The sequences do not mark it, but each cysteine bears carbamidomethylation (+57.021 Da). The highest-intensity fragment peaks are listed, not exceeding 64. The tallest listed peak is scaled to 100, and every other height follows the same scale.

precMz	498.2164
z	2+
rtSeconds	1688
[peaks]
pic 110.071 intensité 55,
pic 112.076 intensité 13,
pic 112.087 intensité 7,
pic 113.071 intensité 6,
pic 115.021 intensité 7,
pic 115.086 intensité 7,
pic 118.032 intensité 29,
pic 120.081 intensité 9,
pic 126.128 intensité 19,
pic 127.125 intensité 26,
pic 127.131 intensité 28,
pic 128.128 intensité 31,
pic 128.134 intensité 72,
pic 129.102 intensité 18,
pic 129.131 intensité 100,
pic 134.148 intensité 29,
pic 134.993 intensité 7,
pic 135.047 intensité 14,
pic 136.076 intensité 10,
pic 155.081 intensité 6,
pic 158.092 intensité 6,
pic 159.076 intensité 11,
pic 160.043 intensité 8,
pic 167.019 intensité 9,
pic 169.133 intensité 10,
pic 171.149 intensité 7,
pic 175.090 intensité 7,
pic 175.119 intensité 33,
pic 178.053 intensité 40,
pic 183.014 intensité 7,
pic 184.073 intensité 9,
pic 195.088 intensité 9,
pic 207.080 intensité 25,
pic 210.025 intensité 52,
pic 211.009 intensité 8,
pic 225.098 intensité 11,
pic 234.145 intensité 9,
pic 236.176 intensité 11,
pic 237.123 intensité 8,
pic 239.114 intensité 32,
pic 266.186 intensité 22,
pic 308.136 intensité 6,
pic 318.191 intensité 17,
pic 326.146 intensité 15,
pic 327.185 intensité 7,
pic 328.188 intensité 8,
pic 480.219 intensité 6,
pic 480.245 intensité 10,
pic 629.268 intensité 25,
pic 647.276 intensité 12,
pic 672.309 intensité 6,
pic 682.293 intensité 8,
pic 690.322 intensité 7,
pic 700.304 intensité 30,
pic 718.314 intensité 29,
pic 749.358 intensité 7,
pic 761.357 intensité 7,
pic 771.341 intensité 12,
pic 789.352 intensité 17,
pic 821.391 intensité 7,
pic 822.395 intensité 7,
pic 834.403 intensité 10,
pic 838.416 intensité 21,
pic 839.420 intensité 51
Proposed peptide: THSYGTAAMG
Probability: 99%
Alternative assignments: none close
Molecular formula: C41H62N12O15S
Source protein: NADH dehydrogenase [ubiquinone] 1 alpha subcomplex subunit 11 (Ndufa11, Q9D8B4)
Location: 105-114
Order not shown by the fragments: T1-H2, Y4-T6, M9-G10
What each peak is: 110.07 (Imm-H) | 136.08 (Imm-Y) | 207.08 (y2) | 239.11 (b2) | 308.14 (b3-H2O) | 326.15 (b3) | 629.27 (b6-H2O) | 647.28 (b6) | 690.32 (a7) | 700.30 (b7-H2O) | 718.31 (b7) | 761.36 (a8) | 771.34 (b8-H2O) | 789.35 (b8)

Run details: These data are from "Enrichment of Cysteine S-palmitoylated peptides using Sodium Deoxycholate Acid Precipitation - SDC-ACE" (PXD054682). Organisms in this study: Acyrthosiphon pisum and Mus musculus. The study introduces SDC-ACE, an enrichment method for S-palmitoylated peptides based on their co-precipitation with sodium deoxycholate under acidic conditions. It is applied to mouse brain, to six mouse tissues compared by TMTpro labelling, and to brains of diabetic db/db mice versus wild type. Recorded for this sample: material: tissue membrane protein fraction (pooled TMT mix of six tissues); tmt channels: kidney, heart, brain, liver, brown adipose tissue, white adipose tissue (2 replicates each), tissue mixture; extract: SDC-ACE enriched de-palmitoylated peptides; method: TMTpro labelling, high pH RP fractionation, Orbitrap Exploris 480, HCD; fraction: high pH fraction 01. Proteins were digested with trypsin. Fragmentation = HCD.